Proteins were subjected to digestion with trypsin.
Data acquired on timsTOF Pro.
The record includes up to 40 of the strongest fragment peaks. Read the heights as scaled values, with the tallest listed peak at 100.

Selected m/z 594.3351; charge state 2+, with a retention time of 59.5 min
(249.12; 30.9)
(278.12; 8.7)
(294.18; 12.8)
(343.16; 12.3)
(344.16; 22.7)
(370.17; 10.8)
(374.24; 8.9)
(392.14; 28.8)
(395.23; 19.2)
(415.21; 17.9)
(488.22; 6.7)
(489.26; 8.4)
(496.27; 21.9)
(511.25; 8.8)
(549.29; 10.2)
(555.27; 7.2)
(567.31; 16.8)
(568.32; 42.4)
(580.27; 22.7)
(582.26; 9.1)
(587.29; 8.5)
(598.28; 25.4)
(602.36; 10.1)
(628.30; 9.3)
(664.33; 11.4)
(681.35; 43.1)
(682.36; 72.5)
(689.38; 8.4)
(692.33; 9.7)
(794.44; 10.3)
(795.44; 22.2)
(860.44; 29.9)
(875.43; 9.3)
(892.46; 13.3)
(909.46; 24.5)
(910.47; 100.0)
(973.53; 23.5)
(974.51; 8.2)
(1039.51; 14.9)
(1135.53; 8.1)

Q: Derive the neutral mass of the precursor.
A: 1186.656 Da. Working: subtract the proton mass 1.00728 from the m/z, then multiply by 2.

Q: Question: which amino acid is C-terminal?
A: Lysine [K].

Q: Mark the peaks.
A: y3 +VQK at 374.24; y4 +D at 489.26; y5 +L at 602.36; y6 +S at 689.38; y8 +GN at 860.44; y9 +L at 973.53; b6-H2O at 568.32

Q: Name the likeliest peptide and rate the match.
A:
* TLLGNSLDVQK: 99%
Probably co-isolated: FEDINATTFK/2 at m/z 593.29, with b3 at 392.14; y3 at 395.23; y4 at 496.27; y5 at 567.31; y6 at 681.35; y7 at 794.44; y8 at 909.46